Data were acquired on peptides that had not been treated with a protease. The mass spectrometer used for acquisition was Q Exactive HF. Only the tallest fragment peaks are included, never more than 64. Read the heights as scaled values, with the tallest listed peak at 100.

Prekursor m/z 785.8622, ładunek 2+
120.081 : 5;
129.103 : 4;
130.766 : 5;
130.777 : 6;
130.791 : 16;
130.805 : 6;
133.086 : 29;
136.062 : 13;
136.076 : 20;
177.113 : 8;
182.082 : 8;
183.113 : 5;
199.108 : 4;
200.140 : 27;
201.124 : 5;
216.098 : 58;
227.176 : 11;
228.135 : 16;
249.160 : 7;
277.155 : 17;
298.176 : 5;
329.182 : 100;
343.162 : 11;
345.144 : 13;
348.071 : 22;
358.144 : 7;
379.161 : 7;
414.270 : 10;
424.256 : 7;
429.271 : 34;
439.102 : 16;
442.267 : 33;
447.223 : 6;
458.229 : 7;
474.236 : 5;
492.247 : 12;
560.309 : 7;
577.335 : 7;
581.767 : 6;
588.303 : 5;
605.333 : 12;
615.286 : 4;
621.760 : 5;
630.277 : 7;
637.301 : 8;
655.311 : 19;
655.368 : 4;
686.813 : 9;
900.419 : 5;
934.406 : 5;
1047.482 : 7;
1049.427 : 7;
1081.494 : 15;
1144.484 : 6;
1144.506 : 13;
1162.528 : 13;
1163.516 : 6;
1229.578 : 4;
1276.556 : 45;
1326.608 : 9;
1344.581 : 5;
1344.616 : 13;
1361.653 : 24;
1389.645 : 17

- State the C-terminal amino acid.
  Y, that is, tyrosine.

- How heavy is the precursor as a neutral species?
  1569.710 Da, the result of (m/z minus 1.00728) times 2.

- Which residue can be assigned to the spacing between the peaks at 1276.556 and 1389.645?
  The gap is 113.089, which matches leucine or isoleucine (L/I), residue mass 113.084.

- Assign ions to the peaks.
  y1 +Y = 182.082, y8 = 1081.494, b2 +NL = 228.135, b3 +D = 343.162, b8 = 1047.482, b10 +ND = 1276.556, b11 +L = 1389.645, y2-H2O = 277.155, b9-NH3 = 1144.506, b10-NH3++ = 630.277, b11-NH3++ = 686.813, a2 = 200.140, a11 = 1361.653, imm. F = 120.081, imm. Y = 136.076

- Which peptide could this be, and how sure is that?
  NLDFHEKYNDLY (prob. 0.98)

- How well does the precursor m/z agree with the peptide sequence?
  Error in ppm: -0.1 (calculated m/z 785.8623).

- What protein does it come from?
  Prolyl 3-hydroxylase OGFOD1 (OGFOD1, Q8N543), residues 85 to 96.